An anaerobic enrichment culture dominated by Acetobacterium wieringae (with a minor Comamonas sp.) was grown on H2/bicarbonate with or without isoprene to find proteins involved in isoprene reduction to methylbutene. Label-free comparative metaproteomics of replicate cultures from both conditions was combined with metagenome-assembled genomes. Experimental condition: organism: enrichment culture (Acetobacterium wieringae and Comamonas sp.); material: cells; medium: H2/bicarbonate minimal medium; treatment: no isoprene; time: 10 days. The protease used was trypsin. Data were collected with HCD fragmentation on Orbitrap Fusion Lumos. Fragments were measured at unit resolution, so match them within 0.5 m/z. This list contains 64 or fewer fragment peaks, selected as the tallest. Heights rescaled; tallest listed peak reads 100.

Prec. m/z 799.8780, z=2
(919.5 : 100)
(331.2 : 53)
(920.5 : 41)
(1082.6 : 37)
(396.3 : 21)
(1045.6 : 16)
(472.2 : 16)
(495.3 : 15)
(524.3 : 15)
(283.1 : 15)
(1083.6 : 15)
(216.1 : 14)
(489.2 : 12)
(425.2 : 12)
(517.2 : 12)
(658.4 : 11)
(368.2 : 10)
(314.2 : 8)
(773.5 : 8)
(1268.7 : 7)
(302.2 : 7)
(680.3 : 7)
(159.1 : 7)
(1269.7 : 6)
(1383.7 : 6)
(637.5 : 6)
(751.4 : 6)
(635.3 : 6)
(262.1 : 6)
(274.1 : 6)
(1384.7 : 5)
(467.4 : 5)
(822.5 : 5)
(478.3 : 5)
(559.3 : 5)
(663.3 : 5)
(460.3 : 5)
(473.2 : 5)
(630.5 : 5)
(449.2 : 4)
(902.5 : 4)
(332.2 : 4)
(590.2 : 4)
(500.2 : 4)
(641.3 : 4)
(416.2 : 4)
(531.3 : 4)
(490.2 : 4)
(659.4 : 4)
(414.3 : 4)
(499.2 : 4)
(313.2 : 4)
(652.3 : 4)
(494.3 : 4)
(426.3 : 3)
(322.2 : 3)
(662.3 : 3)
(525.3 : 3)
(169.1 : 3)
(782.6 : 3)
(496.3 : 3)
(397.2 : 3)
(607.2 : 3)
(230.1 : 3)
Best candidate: TNDWYPANIVYDK (confidence 99%)
Molecular formula: C74H103N17O23 | Theoretical neutral mass: 1597.7413 Da | Explained intensity: 66% | Cleavages seen: 10 of 12 | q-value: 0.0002 | Observed mass: 1597.741 Da
Assigned peaks:
(919.5 : 100) [y(8)]
(331.2 : 53) [b(3)]
(920.5 : 41) [y(8) isotope]
(1082.6 : 37) [y(9)]
(396.3 : 21) [unknown]
(1045.6 : 16) [unknown]
(472.2 : 16) [unknown]
(495.3 : 15) [unknown]
(524.3 : 15) [y(4)]
(283.1 : 15) [unknown]
(1083.6 : 15) [y(9) isotope]
(216.1 : 14) [b(2)]
(489.2 : 12) [a(4)]
(425.2 : 12) [y(3)]
(517.2 : 12) [b(4)]
(658.4 : 11) [unknown]
(368.2 : 10) [unknown]
(314.2 : 8) [b(3)-NH3]
(773.5 : 8) [unknown]
(1268.7 : 7) [y(10)]
(302.2 : 7) [unknown]
(680.3 : 7) [b(5)]
(159.1 : 7) [imm W]
(1269.7 : 6) [y(10) isotope]
(1383.7 : 6) [y(11)]
(637.5 : 6) [y(5)]
(751.4 : 6) [y(6)]
(635.3 : 6) [unknown]
(262.1 : 6) [y(2)]
(274.1 : 6) [unknown]
(1384.7 : 5) [y(11) isotope]
(467.4 : 5) [unknown]
(822.5 : 5) [y(7)]
(478.3 : 5) [unknown]
(559.3 : 5) [unknown]
(663.3 : 5) [b(5)-NH3]
(460.3 : 5) [y(8) 2+]
(473.2 : 5) [unknown]
(630.5 : 5) [unknown]
(449.2 : 4) [unknown]
(902.5 : 4) [y(8)-NH3]
(332.2 : 4) [unknown]
(590.2 : 4) [unknown]
(500.2 : 4) [b(4)-NH3]
(641.3 : 4) [unknown]
(416.2 : 4) [unknown]
(531.3 : 4) [unknown]
(490.2 : 4) [unknown]
(659.4 : 4) [unknown]
(414.3 : 4) [unknown]
(499.2 : 4) [b(4)-H2O]
(313.2 : 4) [b(3)-H2O]
(652.3 : 4) [a(5)]
(494.3 : 4) [unknown]
(426.3 : 3) [y(3) isotope]
(322.2 : 3) [unknown]
(662.3 : 3) [b(5)-H2O]
(525.3 : 3) [y(4) isotope]
(169.1 : 3) [unknown]
(782.6 : 3) [unknown]
(496.3 : 3) [unknown]
(397.2 : 3) [unknown]
(607.2 : 3) [unknown]
(230.1 : 3) [unknown]